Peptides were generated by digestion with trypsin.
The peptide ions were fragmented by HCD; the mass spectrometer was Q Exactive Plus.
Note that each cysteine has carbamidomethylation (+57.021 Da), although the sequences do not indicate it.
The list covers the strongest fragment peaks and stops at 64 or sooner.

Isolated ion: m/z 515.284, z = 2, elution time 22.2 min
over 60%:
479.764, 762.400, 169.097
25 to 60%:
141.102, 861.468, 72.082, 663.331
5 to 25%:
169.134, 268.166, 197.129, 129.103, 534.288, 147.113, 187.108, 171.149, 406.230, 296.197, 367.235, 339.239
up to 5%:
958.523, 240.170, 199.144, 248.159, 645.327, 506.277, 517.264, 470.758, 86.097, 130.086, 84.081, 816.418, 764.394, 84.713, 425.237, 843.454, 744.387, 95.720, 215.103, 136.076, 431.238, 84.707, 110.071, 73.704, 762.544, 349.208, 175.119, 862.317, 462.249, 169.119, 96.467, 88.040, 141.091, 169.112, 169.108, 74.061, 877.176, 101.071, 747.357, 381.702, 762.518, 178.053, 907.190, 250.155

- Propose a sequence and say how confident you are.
  APVVEQGTTK
Match confidence: 0.99
Alternatives: n/a

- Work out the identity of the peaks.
  imm V: 72.082
imm T: 74.061
imm K-NH3: 84.081
imm Q: 101.071
y1-H2O: 129.103
y1-NH3: 130.086
a2: 141.102
y1: 147.113
b2: 169.097
internal-PV-CO: 169.134
internal-VV-CO: 171.149
internal-PV: 197.129
internal-VV: 199.144
a3: 240.170
y2: 248.159
b3-H2O: 250.155
b3: 268.166
internal-PVV: 296.197
a4: 339.239
y3: 349.208
b4: 367.235
y7++: 381.702
y4: 406.230
internal-PVVE: 425.237
y8++: 431.238
y9-H2O++: 470.758
y9++: 479.764
precursor-H2O++: 506.277
y5-NH3: 517.264
y5: 534.288
y6-H2O: 645.327
y6: 663.331
y7-H2O: 744.387
y7: 762.400
b8-H2O: 764.394
y8-H2O: 843.454
y8: 861.468
y9: 958.523